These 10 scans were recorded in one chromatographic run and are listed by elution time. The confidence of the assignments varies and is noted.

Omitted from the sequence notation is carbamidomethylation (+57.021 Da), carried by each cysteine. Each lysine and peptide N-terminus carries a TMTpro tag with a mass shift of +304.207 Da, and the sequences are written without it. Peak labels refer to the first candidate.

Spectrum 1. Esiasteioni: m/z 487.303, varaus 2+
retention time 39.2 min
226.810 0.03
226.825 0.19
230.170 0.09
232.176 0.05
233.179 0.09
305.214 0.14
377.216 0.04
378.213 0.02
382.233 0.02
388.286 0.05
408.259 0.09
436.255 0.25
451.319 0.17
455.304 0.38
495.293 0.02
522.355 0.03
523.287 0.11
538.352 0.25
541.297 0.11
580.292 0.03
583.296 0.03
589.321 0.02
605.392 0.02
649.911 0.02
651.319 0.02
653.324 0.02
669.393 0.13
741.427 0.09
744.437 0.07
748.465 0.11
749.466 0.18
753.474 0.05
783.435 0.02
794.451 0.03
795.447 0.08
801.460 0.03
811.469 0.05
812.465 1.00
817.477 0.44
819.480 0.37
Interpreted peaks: no assignments
Match: not identified

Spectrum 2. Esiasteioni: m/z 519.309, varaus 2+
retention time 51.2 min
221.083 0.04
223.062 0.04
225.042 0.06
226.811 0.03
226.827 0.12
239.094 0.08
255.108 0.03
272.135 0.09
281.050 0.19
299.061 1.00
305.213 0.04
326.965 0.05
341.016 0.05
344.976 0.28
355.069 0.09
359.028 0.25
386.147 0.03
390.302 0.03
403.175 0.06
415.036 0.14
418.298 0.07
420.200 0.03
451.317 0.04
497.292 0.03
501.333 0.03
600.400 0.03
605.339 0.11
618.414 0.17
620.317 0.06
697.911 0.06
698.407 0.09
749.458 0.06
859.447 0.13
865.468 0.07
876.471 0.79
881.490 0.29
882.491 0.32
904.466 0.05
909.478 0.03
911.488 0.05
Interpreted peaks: no assignments
Match: unknown

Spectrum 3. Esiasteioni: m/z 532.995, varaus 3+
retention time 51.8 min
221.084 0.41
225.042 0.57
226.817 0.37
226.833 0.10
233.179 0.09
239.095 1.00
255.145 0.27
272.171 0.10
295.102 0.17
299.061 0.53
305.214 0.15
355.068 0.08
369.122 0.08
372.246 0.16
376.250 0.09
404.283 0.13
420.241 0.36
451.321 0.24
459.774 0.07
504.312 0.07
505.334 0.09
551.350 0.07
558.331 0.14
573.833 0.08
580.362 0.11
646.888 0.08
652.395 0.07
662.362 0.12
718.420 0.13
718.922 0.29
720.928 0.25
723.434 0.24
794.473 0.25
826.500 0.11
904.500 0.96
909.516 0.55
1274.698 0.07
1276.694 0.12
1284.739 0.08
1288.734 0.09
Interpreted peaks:
305.214 → cleaved tag
451.321 → y1
459.774 → b5++
558.331 → b2-NH3
573.833 → b7++
580.362 → y2
826.500 → y4
Match: RNPVFVEK
Assignment confidence: 75%
Other possibilities: something else (prob. 25%)

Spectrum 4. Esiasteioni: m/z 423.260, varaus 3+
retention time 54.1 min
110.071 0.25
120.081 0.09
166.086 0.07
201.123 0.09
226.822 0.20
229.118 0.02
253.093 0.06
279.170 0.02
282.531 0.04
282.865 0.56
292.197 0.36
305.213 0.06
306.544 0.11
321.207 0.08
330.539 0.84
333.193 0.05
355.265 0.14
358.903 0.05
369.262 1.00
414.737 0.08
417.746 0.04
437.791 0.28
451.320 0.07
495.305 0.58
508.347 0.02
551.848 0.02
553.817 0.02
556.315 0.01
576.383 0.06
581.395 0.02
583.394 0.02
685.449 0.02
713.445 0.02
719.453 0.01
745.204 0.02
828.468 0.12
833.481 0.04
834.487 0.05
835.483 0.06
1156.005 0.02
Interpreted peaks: no assignments
Match: unassigned

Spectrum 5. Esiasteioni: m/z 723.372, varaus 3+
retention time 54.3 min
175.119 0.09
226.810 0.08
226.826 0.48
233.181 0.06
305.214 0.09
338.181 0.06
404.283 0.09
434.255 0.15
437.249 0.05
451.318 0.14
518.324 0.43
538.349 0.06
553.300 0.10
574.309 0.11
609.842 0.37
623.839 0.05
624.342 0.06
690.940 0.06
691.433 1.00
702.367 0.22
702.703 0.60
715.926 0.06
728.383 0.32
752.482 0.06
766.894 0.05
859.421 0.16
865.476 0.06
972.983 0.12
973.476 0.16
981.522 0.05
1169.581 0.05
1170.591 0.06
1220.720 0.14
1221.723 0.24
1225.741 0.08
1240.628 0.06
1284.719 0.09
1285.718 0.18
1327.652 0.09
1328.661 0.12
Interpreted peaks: no assignments
Match: unassigned

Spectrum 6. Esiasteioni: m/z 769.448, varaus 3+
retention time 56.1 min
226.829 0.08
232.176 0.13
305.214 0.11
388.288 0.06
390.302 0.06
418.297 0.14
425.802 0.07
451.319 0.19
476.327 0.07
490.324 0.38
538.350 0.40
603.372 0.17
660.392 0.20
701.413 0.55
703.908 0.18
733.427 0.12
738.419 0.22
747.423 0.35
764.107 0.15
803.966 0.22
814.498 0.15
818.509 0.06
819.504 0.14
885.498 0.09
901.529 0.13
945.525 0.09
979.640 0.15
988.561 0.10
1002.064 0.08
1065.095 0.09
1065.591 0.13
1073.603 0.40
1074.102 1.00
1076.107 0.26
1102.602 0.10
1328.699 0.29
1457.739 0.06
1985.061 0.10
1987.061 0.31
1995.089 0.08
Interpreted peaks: no assignments
Match: unknown
Seems to contain ions of: LKEPENSSIYSK [z=3] - y1 451.319, y2 538.350, y3 701.413, y4 814.498, y5 901.529, b3 979.640, y6 988.561, y7 1102.602, y9 1328.699, y10 1457.739

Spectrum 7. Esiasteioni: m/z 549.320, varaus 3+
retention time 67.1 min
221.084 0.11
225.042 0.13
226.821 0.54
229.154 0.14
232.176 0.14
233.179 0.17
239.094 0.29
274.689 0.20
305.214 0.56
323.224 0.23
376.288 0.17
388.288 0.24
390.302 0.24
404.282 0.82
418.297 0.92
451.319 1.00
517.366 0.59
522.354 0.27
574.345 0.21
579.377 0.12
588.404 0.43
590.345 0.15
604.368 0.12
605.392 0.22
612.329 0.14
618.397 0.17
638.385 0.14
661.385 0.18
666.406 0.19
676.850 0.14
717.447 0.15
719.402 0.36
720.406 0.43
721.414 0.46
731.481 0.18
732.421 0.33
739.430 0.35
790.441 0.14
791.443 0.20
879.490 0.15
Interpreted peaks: no assignments
Match: none found

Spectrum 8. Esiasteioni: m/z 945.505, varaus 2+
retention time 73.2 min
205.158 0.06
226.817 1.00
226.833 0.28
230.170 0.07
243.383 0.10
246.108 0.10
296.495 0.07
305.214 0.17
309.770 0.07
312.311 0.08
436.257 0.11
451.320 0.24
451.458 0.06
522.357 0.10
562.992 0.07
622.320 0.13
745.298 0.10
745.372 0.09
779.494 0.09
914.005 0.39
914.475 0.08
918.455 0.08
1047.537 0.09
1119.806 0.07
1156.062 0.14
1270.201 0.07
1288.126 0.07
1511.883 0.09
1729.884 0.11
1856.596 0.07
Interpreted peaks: no assignments
Match: not identified

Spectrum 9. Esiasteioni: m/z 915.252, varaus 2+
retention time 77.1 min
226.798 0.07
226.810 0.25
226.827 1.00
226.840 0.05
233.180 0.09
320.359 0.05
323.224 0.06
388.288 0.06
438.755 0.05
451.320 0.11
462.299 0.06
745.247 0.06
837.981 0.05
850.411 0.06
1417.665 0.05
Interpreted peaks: no assignments
Match: no reliable match

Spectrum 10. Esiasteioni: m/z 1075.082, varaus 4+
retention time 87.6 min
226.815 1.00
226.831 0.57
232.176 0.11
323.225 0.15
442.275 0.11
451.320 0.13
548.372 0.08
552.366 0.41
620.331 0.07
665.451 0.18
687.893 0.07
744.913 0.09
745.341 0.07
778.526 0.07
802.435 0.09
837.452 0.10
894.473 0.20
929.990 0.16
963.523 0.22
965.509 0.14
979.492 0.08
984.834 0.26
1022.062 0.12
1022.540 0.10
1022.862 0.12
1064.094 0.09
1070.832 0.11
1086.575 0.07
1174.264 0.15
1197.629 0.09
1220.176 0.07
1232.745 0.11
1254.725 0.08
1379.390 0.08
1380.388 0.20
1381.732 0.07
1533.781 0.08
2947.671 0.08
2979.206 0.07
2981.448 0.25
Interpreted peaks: no assignments
Match: none found

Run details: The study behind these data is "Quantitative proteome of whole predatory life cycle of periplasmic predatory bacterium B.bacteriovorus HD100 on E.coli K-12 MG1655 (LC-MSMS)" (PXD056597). The analysed material came from Bdellovibrio bacteriovorus HD100. The sample: strain: HD100 and K-12 MG1655; material: cell pellet; genotype: wild type; medium: Ca/HEPES buffer. Digestion enzyme: trypsin. Spectrometer: Orbitrap Fusion Lumos.